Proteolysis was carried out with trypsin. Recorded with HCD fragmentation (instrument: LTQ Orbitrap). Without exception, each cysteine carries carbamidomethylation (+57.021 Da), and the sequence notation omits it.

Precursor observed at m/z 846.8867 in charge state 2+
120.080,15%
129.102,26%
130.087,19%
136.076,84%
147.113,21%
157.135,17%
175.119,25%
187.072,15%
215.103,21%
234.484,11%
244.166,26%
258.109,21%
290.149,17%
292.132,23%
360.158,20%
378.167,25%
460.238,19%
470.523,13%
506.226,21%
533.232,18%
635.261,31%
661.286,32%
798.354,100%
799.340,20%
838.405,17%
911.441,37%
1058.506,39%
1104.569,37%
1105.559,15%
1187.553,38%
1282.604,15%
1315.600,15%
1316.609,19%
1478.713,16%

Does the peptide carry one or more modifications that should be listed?
Yes, the peptide is modified: acetylation on the N-terminus.

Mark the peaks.
F immonium (120.080); Y immonium (136.076); y1 (175.119); b2 (215.103); int(QE) (258.109); y2 (290.149); int(YQ) (292.132); b3-H2O (360.158); b3 (378.167); b4 (506.226); y4 (533.232); b5 (635.261); y5 (661.286); y6 (798.354); y7 (911.441); y8 (1058.506); y9 (1187.553); y10 (1315.600); y10 13C (1316.609)

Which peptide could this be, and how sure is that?
  [Acetyl]-ATYQEFIHQNEDR [near certain, 99%]

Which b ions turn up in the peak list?
b2, b3, b4 and b5.

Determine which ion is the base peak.
The peak at m/z 798.354 is the ion y6, which here means the last 6 residues (HQNEDR), charge 1+.

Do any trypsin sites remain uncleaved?
No.

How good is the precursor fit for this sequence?
We calculate m/z 846.8843, so the error is +2.9 ppm.